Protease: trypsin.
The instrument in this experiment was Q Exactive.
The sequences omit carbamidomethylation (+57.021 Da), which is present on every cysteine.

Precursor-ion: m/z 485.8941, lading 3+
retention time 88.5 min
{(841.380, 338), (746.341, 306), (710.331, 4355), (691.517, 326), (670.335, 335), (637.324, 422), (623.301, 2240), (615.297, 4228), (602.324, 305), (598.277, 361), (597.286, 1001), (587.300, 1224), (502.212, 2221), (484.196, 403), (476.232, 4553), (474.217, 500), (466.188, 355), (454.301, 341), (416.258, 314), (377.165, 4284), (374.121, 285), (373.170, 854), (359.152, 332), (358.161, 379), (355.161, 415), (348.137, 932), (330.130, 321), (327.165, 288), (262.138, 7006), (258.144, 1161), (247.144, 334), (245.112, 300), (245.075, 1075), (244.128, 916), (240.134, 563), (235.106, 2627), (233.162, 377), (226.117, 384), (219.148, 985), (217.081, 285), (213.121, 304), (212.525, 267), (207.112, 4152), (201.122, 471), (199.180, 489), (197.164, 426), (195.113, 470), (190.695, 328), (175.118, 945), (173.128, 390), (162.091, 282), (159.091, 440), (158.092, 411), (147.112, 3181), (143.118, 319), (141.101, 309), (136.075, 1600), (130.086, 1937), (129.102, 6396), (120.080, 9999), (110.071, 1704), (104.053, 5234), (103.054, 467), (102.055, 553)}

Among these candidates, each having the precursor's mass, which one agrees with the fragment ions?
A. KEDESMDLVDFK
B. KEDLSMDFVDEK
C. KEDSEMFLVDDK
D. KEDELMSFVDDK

D fits best. b and y ions with a match: 4 for A, 4 for B, 6 for C and 12 for D.

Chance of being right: 0.99
Assignments:
y1 +K	147.112
y2 +D	262.138
y3 +D	377.165
y4 +V	476.232
y5 +F	623.301
y6 +S	710.331
y7 +M	841.380
b2 +KE	258.144
b3 +D	373.170
b4 +E	502.212
b5 +L	615.297
b6 +M	746.341
y1-H2O	129.102
y1-NH3	130.086
y2-H2O	244.128
y2-NH3	245.112
y3-H2O	359.152
b2-H2O	240.134
b3-H2O	355.161
b4-H2O	484.196
b5-H2O	597.286
a4	474.217
a5	587.300
int(SF-CO)	207.112
int(ED-CO)	217.081
int(FV-CO)	219.148
int(SF)	235.106
int(ED)	245.075
int(FV)	247.144
int(VDD)	330.130
int(DEL)	358.161
imm E	102.055
imm M	104.053
imm F	120.080